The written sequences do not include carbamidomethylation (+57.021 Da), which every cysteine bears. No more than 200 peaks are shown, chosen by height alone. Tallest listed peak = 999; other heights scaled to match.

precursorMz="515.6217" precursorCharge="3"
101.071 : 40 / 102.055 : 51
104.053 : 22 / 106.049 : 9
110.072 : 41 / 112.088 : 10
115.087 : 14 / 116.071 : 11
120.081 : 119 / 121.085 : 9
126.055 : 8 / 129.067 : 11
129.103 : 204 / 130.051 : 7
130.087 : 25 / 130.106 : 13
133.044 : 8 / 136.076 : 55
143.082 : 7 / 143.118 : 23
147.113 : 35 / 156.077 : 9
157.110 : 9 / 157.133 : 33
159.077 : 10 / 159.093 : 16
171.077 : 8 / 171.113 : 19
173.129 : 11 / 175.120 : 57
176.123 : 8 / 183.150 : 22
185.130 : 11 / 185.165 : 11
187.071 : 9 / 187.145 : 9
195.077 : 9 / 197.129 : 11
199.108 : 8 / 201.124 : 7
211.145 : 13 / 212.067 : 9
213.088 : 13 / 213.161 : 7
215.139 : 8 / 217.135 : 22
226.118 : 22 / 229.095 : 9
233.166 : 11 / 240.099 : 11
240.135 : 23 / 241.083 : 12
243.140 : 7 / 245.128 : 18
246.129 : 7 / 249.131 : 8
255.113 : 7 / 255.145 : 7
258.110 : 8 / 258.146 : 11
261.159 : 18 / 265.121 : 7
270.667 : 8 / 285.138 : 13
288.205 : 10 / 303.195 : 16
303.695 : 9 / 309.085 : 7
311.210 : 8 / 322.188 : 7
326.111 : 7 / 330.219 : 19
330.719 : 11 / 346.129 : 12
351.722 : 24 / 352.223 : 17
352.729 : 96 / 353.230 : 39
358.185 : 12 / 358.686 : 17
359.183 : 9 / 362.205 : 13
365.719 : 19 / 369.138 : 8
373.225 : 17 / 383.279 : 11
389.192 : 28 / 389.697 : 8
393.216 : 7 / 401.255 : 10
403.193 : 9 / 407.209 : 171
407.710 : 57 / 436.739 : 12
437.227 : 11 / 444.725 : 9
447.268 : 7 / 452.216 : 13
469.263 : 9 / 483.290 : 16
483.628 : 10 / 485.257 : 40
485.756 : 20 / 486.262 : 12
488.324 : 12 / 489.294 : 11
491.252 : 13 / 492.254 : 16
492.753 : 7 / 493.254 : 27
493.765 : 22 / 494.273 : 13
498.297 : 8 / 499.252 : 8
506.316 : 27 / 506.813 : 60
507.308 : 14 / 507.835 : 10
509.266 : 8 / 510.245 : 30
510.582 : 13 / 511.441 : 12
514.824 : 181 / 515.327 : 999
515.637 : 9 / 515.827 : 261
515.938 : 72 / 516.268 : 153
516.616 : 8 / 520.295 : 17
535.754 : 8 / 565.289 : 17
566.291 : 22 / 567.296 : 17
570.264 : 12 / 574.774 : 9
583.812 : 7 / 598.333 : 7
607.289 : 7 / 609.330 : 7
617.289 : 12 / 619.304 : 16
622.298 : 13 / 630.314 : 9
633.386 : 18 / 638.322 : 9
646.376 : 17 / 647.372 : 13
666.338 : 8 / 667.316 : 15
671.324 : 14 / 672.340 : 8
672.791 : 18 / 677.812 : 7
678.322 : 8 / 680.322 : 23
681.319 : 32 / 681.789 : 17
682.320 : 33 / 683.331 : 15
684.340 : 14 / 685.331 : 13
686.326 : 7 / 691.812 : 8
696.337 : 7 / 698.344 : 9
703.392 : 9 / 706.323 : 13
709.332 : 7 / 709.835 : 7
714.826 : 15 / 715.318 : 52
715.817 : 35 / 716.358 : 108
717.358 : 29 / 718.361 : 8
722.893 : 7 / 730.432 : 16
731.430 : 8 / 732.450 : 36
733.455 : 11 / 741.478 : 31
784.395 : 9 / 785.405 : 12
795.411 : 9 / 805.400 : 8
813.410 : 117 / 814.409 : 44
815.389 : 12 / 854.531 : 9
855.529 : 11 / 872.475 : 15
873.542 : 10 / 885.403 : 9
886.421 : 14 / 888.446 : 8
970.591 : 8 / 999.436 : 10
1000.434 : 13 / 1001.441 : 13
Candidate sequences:
#1 PFKFLVPPQESQK | 0.99
Calculated monoisotopic mass: 1543.8399 Da; Bonds covered: 10 of 12; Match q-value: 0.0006; Measured neutral mass: 1543.843 Da; Residues whose order the peaks leave open: P1-F2, S11-Q12
Assignments:
mz,ion
101.07,imm(Q)
102.06,imm(E)
120.08,imm(F)
121.09,imm(F) isotope
129.10,y1-H2O
130.09,y1-NH3
130.11,y1-H2O isotope
147.11,y1
217.14,a2
245.13,b2
246.13,y4^2+
258.15,y2-NH3
358.69,y6^2+
362.21,y3
373.23,b3
407.21,y7^2+
407.71,y7^2+ isotope
452.22,int. PPQE
488.32,int. KFLV
491.25,y4
520.30,b4
583.81,b10-NH3^2+
619.30,y5
633.39,b5
698.34,y6-H2O
716.36,y6
717.36,y6 isotope
718.36,y6 2nd isotope
732.45,b6
733.46,b6 isotope
795.41,y7-H2O
813.41,y7
814.41,y7 isotope

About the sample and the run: Digestion protease: trypsin. The mass spectrometer used was Orbitrap Exploris 480, with HCD as the fragmentation method.